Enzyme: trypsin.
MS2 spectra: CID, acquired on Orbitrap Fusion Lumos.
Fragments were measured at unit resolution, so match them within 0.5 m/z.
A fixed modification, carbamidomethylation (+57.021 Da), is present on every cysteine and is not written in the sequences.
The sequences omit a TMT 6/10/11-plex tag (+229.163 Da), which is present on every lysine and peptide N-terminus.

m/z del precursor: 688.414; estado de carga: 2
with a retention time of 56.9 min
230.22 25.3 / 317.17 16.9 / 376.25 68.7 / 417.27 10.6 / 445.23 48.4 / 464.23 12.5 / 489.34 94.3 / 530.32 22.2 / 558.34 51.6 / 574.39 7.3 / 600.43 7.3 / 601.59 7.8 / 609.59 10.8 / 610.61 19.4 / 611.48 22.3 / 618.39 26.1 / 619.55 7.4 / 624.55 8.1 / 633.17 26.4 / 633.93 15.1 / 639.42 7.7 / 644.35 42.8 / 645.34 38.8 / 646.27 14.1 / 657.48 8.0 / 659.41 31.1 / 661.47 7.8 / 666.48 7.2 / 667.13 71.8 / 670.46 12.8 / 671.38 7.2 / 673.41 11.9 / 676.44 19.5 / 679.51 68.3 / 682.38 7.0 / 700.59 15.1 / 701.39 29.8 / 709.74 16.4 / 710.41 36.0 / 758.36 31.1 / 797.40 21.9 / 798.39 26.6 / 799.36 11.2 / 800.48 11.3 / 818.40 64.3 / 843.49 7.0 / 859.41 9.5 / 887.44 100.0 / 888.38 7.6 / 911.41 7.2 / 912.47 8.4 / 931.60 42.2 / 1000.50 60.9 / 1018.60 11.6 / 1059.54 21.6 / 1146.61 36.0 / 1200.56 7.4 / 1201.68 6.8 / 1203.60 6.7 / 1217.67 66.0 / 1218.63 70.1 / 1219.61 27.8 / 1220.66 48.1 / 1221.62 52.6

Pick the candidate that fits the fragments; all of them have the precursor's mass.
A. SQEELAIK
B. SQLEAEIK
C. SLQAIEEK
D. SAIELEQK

B, SQLEAEIK. Matching b and y ions: 11 for A, 13 for B, 8 for C and 6 for D.

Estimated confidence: near certain
Fragment matches:
ion	m/z
b1+	317.17
y1+	376.25
a2+	417.27
b2+	445.23
y2+	489.34
a3+	530.32
b3+	558.34
y3-H2O+	600.43
y3+	618.39
y3+ isotope	619.55
p-H2O++	679.51
b5+	758.36
y5-H2O+	800.48
y5+	818.40
a6+	859.41
b6+	887.44
b6+ isotope	888.38
y6+	931.60
b7+	1000.50
y7+	1059.54